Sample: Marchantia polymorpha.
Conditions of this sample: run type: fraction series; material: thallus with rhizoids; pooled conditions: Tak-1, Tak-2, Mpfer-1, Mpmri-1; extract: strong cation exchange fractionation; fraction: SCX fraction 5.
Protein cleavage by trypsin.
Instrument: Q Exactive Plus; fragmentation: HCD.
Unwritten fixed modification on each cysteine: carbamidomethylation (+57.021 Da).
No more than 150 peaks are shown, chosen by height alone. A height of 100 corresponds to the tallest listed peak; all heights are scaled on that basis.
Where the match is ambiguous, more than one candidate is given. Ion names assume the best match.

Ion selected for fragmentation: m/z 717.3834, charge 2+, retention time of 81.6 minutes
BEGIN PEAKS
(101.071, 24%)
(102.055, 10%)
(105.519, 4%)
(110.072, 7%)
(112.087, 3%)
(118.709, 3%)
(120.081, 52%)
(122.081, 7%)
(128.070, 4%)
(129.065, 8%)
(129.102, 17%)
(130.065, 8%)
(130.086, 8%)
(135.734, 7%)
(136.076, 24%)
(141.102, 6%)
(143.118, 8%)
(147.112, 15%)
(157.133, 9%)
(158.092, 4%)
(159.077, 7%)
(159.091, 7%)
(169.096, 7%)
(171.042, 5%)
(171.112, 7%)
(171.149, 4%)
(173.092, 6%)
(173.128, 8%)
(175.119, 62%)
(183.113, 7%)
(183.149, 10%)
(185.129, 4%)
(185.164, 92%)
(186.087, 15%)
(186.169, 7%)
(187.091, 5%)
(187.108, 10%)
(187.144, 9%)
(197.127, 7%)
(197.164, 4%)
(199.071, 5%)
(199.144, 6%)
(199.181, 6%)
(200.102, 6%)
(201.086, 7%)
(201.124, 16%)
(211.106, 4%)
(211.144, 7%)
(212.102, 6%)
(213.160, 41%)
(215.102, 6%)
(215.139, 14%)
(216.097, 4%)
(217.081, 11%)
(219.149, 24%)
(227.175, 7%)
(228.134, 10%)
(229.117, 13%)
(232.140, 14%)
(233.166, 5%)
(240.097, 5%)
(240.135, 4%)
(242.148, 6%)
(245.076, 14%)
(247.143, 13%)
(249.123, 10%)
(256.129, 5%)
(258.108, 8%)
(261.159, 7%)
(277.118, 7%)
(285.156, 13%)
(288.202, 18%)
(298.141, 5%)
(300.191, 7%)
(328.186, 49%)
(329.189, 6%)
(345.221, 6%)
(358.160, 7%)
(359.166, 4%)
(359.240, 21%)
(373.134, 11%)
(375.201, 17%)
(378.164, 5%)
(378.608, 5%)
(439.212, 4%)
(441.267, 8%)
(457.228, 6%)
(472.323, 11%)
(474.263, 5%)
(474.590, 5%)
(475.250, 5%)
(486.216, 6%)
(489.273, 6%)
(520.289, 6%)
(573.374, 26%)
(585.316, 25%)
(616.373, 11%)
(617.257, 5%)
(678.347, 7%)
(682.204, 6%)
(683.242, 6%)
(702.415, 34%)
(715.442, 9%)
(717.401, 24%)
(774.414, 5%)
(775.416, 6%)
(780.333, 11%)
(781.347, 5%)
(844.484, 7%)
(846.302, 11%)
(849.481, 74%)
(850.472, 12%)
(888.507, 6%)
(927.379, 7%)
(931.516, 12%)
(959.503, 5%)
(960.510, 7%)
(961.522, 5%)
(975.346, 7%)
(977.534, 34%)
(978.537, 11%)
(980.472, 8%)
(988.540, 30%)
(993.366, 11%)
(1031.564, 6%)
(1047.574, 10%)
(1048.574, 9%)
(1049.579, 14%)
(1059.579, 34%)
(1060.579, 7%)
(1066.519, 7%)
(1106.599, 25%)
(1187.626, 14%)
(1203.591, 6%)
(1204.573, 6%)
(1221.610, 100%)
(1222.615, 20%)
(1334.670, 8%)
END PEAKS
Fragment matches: 175.119 y(1) +R, 288.202 y(2) +L, 359.240 y(3) +A, 472.323 y(4) +L, 573.374 y(5) +T, 702.415 y(6) +E, 849.481 y(7) +F, 977.534 y(8) +Q, 489.273 y(8)^2, 1221.610 y(10) +DE, 213.160 b(2) +VL, 328.186 b(3) +D, 457.228 b(4) +E, 158.092 y(1)-17, 960.510 y(8)-17, 1203.591 y(10)-18, 1204.573 y(10)-17, 185.164 a(2), 300.191 a(3), 157.133 internal-LA-28, 185.129 internal-LA, 187.144 internal-TL-28, 197.127 internal-TL-18, 201.124 internal-LD-28, 215.139 internal-TL, 217.081 internal-DE-28, 229.117 internal-LD, 240.097 internal-EQ-18, 245.076 internal-DE, 249.123 internal-FE-28, 258.108 internal-EQ, 277.118 internal-FE, 358.160 internal-LDE, 373.134 internal-DEQ, 378.164 internal-FET, 486.216 internal-LDEQ, 101.071 imm(Q), 102.055 imm(E), 112.087 imm(R-17), 120.081 imm(F), 186.169 a(2) 13C, 329.189 b(3) 13C, 961.522 y(8)-17 13C, 978.537 y(8) 13C, 1222.615 y(10) 13C
Peptide candidates:
- VLDEQFETLALR (very strong)
Mods: none
Calculated mass: 1432.7562 Da
Explained intensity: 52%
Protein's organism: Marchantia polymorpha
Apparently also in the isolation window: FVQAGSEVSALLGR [z=2] - 232.140 y(2), 247.143 b(2), 345.221 y(3), 375.201 b(3), 616.373 y(6), 715.442 y(7), 844.484 y(8), 931.516 y(9), 988.540 y(10), 1059.579 y(11)